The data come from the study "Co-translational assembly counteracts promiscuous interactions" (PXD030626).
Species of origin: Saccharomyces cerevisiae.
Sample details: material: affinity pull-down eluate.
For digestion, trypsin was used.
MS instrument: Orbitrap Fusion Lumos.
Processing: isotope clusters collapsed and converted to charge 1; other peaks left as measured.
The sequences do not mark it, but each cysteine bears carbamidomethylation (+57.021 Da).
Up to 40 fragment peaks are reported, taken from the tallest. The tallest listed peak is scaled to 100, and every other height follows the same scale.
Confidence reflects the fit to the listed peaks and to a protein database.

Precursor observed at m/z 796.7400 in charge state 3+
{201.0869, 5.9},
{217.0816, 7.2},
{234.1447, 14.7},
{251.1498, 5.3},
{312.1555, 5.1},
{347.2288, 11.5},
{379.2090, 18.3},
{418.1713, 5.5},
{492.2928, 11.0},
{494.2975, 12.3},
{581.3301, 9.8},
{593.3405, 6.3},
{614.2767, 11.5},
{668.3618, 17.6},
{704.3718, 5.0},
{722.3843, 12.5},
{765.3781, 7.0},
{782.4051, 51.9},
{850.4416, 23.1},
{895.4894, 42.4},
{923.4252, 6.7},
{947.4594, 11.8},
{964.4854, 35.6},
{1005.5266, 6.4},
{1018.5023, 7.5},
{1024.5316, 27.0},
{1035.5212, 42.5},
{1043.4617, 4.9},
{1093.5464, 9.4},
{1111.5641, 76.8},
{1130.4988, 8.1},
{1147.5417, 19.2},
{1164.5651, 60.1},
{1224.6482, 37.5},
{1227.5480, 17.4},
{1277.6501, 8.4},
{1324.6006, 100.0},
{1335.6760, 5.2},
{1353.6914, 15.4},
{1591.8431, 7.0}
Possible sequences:
1. IQHLTEQNAELSEINSSFLSK [99%]
Elemental formula: C103H166N28O37
Theoretical neutral mass: 2387.1969 Da
Explained intensity: 78%
Backbone bonds with an ion: 17 of 20
Source protein: E3 ubiquitin-protein ligase BRE1 (BRE1, Q07457)
Position in protein: 324-344
Organism: Saccharomyces cerevisiae
Residues whose order the peaks leave open: I1-H3, S20-K21
Peak assignments: 201.0869 (int(AE)) | 217.0816 (int(SE)) | 234.1447 (y2) | 251.1498 (int(HL)) | 347.2288 (y3) | 379.2090 (b3) | 492.2928 (b4) | 494.2975 (y4) | 581.3301 (y5) | 593.3405 (b5) | 668.3618 (y6) | 704.3718 (b6-18) | 722.3843 (b6) | 765.3781 (y7-17) | 782.4051 (y7) | 850.4416 (b7) | 895.4894 (y8) | 947.4594 (b8-17) | 964.4854 (b8) | 1018.5023 (b9-17) | 1024.5316 (y9) | 1035.5212 (b9) | 1093.5464 (y10-18) | 1111.5641 (y10) | 1147.5417 (b10-17) | 1164.5651 (b10) | 1224.6482 (y11) | 1277.6501 (b11) | 1335.6760 (y12-18) | 1353.6914 (y12)